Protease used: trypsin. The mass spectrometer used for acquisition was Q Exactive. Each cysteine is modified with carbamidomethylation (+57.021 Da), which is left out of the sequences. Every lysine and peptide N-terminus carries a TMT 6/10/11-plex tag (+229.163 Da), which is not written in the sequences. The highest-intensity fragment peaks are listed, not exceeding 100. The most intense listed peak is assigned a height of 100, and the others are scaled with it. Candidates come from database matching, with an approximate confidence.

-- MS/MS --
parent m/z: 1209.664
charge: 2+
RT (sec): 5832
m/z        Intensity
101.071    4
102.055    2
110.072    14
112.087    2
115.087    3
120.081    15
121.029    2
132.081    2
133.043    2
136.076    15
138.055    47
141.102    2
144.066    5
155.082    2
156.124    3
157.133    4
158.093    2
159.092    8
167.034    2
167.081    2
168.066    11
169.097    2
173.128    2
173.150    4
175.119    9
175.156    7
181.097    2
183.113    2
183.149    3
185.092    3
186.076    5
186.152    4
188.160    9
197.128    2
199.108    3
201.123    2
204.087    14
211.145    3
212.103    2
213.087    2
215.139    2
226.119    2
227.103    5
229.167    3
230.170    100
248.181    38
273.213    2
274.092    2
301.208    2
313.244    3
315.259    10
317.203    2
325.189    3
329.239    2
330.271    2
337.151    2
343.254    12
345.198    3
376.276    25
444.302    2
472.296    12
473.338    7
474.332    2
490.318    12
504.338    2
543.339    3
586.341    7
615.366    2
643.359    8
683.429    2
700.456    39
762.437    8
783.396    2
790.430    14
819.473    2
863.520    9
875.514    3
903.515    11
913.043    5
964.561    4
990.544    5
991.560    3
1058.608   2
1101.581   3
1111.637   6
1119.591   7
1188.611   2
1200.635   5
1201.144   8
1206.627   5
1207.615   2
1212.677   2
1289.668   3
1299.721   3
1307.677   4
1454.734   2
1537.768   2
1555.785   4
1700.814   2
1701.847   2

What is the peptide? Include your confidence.
  IENGFLSESTFTYPLNK (90%)

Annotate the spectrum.
immonium E at 102.06, immonium F at 120.08, immonium Y at 136.08, intact tag at 230.17, a1 at 315.26, int PLN at 325.19, b1 at 343.25, y1 at 376.28, a2 at 444.30, b2 at 472.30, y2 at 490.32, b3 at 586.34, a4 at 615.37, b4 at 643.36, y4-17 at 683.43, y4 at 700.46, a5 at 762.44, b5 at 790.43, y5 at 863.52, a6 at 875.51, b6 at 903.52, y6 at 964.56, b7 at 990.54, b8-18 at 1101.58, y7 at 1111.64, b8 at 1119.59, b9-18 at 1188.61, parent-18^2 at 1200.64, parent-17^2 at 1201.14, b9 at 1206.63, y8 at 1212.68, b10-18 at 1289.67, y9 at 1299.72, b10 at 1307.68, b11 at 1454.73, b12-18 at 1537.77, b12 at 1555.79

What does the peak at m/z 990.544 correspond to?
m/z 990.544 corresponds to b7, i.e. the first 7 residues (IENGFLS), charge 1+.

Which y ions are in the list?
y1, y2, y4, y5, y6, y7, y8 and y9.

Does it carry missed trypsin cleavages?
There are none.

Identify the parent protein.
Complement factor H (CFH, Q28085), residues 453 to 469.